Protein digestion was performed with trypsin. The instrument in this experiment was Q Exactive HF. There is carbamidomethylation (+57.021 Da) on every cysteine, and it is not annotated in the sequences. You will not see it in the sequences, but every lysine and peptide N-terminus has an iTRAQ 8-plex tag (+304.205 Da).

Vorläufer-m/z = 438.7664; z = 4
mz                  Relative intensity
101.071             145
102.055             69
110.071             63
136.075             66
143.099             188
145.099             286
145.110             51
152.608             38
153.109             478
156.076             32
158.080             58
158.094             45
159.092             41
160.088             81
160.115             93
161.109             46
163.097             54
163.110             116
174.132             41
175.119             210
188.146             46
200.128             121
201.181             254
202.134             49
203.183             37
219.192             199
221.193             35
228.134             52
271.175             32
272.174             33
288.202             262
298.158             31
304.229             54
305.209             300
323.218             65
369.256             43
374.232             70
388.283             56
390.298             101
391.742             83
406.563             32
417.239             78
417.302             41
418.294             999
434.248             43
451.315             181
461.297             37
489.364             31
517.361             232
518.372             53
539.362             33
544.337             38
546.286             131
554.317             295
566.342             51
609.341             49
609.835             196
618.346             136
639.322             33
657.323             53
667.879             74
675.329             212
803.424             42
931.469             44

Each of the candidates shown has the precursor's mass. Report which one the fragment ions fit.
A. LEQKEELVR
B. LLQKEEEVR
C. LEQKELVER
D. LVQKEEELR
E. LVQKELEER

D; LVQKEEELR. The counts of b and y ions that match are 3 for A, 3 for B, 3 for C, 11 for D and 9 for E.

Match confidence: 99%
Identified fragments: 175.119 (y1+); 288.202 (y2+); 417.239 (y3+); 546.286 (y4+); 675.329 (y5+); 554.317 (y6++); 618.346 (y7++); 667.879 (y8++); 418.294 (b1+); 517.361 (b2+); 539.362 (b4++); 158.094 (y1-NH3+); 271.175 (y2-NH3+); 657.323 (y5-H2O+); 609.341 (y7-H2O++); 609.835 (y7-NH3++); 390.298 (a1+); 489.364 (a2+); 228.134 (VQ internal); 101.071 (immonium Q); 102.055 (immonium E); 305.209 (cleaved tag)